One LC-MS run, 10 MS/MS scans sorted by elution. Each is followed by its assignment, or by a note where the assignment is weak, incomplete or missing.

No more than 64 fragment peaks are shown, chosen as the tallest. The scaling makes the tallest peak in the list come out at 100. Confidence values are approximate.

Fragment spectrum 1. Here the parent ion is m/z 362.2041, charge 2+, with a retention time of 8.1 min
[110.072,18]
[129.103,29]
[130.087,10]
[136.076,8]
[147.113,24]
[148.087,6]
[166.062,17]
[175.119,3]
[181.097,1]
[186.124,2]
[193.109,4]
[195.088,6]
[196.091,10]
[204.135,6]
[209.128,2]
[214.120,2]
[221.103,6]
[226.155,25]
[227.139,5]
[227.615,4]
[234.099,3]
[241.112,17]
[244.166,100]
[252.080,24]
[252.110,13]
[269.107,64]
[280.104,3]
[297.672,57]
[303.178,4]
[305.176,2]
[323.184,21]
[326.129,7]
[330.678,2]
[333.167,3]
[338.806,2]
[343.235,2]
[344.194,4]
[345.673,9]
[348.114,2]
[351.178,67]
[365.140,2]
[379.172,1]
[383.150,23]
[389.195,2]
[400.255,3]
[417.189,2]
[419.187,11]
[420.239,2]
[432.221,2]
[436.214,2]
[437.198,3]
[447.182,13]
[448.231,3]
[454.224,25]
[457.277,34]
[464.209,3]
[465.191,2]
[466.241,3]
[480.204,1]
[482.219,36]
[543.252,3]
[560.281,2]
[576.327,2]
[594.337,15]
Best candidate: no confident match
Precursor neutral mass: 722.394 Da
A peptide near this m/z would explain some peaks: MHGGVPK, charge 2, m/z 363.19; its peaks: 147.113 y1, 244.166 y2, 269.107 b2, 326.129 b3, 343.235 y3, 383.150 b4, 400.255 y4, 457.277 y5, 482.219 b5, 594.337 y6

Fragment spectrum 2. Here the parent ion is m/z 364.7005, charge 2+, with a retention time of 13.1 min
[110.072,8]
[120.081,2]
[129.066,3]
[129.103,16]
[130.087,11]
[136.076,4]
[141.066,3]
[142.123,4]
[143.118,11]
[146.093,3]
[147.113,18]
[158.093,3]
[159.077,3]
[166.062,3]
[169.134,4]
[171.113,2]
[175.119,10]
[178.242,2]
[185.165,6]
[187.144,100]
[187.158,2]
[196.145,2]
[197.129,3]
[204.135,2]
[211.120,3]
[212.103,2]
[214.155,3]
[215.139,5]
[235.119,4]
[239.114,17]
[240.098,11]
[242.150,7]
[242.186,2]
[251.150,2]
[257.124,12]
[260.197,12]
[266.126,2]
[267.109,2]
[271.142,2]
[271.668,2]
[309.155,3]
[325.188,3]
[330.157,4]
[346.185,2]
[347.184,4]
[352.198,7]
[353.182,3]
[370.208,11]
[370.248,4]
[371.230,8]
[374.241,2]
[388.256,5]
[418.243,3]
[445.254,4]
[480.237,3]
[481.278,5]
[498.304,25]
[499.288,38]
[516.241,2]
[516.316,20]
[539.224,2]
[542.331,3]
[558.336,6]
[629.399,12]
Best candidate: GEPAGLGK
ID confidence: toss-up, 60%
Could also be: nothing close
Precursor neutral mass: 727.386 Da
What each peak is: 147.113 y1, 129.103 y1-H2O, 130.087 y1-NH3, 542.331 y6, 159.077 a2, 204.135 y2, 271.668 y6++, 374.241 y4

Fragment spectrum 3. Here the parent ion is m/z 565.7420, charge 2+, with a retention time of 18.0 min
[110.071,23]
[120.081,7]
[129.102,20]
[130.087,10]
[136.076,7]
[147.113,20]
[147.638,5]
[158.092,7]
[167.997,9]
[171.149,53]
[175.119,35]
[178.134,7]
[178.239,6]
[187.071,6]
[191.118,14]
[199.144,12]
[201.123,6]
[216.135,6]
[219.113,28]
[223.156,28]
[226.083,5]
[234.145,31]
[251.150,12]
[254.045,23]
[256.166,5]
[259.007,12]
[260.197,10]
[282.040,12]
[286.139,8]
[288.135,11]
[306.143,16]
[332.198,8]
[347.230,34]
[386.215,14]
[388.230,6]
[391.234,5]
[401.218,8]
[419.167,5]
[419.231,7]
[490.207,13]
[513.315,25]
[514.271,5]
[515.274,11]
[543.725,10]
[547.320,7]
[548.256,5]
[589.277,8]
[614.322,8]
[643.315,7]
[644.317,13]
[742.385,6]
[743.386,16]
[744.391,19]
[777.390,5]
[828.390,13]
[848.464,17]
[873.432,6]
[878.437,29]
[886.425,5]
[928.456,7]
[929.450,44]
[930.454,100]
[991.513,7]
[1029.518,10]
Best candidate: none found
Precursor neutral mass: 1129.469 Da

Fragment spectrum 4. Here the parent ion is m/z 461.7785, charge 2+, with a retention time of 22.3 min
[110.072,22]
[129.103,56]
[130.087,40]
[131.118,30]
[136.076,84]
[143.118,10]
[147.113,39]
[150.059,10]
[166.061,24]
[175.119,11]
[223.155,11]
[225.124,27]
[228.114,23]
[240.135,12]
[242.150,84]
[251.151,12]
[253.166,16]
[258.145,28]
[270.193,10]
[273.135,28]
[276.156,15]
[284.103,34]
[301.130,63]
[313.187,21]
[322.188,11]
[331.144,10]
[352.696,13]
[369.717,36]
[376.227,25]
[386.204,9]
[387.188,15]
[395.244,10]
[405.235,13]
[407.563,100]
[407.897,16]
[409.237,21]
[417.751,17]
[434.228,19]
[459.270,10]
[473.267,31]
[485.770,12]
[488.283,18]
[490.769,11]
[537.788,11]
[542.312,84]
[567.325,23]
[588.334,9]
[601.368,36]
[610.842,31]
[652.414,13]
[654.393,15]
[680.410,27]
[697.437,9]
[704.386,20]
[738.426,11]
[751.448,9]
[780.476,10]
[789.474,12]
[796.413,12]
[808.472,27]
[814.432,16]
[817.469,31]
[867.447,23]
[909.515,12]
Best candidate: IAHLEAIR
ID confidence: very likely, 85%
Could also be: nothing close
Mods: none; Precursor mass error: +3.1 ppm; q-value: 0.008; Precursor neutral mass: 921.542 Da
What each peak is: 601.368 y5, 369.717 y6++, 110.072 Imm-H, 488.283 y4, 405.235 y7++, 175.119 y1, 738.426 y6, 322.188 b3, 270.193 y2-H2O
Likely interfering peptide: YHLRPEALQEK, charge 3, m/z 461.92; its peaks: 147.113 y1, 276.156 y2, 301.130 b2, 588.334 y5, 796.413 b6, 814.432 y7, 867.447 b7

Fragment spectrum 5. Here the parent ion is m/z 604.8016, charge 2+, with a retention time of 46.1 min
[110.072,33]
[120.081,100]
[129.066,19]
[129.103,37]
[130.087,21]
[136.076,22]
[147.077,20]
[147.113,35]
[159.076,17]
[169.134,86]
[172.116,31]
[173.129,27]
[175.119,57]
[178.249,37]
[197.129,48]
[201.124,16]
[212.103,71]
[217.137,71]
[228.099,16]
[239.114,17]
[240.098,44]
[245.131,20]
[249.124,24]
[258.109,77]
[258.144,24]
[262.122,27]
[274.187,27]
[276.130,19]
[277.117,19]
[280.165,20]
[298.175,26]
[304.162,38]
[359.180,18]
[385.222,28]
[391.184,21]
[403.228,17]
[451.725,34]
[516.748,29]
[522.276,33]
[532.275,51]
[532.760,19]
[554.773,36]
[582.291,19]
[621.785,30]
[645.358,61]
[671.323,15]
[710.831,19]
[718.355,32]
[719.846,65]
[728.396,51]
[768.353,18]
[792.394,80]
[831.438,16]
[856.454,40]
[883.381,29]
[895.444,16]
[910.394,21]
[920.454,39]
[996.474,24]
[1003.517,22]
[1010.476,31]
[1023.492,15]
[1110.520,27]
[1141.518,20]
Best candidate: none found
Precursor neutral mass: 1207.589 Da
A peptide near this m/z would explain some peaks: AAFQM[Oxidation]IEEVR, charge 2, m/z 605.30; its peaks: 175.119 y1, 274.187 y2, 403.228 y3, 532.275 y4, 645.358 y5, 792.394 y6, 920.454 y7

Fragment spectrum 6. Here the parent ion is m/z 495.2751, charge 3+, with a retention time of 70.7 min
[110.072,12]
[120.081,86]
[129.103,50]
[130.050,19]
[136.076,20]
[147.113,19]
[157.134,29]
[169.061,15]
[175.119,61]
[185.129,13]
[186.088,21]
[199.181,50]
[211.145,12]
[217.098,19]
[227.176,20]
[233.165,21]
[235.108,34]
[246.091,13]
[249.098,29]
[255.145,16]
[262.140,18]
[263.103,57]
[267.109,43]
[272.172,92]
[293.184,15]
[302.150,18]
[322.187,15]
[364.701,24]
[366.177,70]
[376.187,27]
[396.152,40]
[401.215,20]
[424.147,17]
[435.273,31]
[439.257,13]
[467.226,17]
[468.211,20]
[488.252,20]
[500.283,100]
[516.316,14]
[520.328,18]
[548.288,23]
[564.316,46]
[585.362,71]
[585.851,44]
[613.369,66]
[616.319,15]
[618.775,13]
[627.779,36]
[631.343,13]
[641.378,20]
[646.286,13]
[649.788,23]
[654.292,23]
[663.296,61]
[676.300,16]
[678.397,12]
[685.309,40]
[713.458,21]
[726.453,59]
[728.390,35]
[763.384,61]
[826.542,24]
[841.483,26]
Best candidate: unknown
Precursor neutral mass: 1482.803 Da
A peptide near this m/z would explain some peaks: FDLLVEPR, charge 2, m/z 494.78; its peaks: 175.119 y1, 263.103 b2, 272.172 y2, 376.187 b3, 401.215 y3, 500.283 y4, 613.369 y5, 726.453 y6, 841.483 y7

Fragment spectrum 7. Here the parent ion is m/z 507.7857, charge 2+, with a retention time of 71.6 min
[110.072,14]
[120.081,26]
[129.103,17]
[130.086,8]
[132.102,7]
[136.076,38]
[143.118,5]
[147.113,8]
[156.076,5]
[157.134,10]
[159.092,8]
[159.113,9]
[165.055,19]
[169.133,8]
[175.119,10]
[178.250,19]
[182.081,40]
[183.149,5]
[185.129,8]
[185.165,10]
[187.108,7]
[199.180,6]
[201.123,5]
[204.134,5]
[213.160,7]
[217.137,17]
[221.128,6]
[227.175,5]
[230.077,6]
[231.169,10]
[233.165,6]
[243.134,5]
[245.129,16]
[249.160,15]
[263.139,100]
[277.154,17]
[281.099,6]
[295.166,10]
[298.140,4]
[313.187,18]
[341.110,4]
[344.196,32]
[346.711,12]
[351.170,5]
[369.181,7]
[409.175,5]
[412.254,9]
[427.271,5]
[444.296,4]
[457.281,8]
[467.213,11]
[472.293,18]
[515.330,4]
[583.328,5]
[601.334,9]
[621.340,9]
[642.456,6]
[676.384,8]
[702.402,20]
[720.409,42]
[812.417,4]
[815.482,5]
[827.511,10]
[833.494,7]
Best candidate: ALQEELRR
ID confidence: long shot, 30%
Could also be: LAQVLENNL picked at isotope +1 (long shot, 20%)
Precursor neutral mass: 1013.557 Da
What each peak is under the best match: 313.187 b3, 157.134 a2, 175.119 y1, 185.129 b2

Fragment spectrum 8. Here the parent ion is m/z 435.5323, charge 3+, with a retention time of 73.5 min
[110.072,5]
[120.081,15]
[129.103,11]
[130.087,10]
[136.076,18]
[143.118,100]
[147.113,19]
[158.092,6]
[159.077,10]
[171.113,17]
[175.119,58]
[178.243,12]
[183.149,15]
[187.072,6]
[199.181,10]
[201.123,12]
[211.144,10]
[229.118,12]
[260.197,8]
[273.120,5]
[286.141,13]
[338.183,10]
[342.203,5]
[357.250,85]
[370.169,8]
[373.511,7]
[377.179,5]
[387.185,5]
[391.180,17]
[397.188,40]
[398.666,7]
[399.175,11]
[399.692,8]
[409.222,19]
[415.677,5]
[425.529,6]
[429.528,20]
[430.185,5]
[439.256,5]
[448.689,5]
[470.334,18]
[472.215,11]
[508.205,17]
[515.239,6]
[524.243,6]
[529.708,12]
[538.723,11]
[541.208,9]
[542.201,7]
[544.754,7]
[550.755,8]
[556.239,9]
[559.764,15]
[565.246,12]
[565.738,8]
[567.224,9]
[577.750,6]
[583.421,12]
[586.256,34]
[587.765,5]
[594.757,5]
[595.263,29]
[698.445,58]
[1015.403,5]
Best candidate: not identified
Precursor neutral mass: 1303.575 Da
A peptide near this m/z would explain some peaks: GLDLLPIK, charge 2, m/z 434.78; its peaks: 147.113 y1, 171.113 b2, 260.197 y2, 286.141 b3, 357.250 y3, 470.334 y4, 583.421 y5, 698.445 y6

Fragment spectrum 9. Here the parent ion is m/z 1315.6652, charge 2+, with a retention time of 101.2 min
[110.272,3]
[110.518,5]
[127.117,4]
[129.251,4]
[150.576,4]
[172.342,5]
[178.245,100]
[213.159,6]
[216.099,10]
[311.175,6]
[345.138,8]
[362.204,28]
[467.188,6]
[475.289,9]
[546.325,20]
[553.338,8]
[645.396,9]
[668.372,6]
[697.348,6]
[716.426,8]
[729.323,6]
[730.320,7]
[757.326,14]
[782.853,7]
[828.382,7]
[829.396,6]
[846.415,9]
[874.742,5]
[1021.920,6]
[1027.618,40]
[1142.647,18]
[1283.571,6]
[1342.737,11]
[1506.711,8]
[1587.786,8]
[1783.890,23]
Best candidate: no confident match
Precursor neutral mass: 2629.316 Da
A peptide near this m/z would explain some peaks: LVSQETGMPVNMAEDPLTAVAIGTGK, charge 2, m/z 1315.17; its peaks: 213.159 b2, 362.204 y4, 475.289 y5, 546.325 y6, 645.396 y7, 716.426 y8, 1027.618 y11, 1142.647 y12

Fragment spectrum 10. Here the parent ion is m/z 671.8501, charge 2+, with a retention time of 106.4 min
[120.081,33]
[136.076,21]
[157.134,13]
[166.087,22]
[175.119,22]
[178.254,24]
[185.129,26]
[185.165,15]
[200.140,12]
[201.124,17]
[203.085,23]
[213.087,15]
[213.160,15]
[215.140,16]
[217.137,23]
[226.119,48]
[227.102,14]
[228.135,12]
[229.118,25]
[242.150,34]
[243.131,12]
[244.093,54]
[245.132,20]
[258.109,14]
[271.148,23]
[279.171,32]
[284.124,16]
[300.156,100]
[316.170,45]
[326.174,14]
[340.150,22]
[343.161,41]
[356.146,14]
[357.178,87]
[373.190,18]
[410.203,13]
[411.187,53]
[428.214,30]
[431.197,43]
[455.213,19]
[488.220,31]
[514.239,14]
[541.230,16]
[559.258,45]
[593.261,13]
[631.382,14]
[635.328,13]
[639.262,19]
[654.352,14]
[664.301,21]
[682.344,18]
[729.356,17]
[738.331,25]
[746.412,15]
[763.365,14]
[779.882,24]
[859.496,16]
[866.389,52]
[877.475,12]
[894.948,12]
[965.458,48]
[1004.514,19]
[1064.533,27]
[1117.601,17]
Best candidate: unassigned
Precursor neutral mass: 1341.686 Da

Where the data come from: The sample was prepared from Moorella thermoacetica ATCC 39073. Proteomics of the Moorella thermoacetica-CdS photosynthetic biohybrid system, aiming to clarify electron transport, CO2 fixation and energy production. Sample details: strain: ATCC 39073. Enzyme: trypsin. Setup: Orbitrap Fusion Lumos, HCD.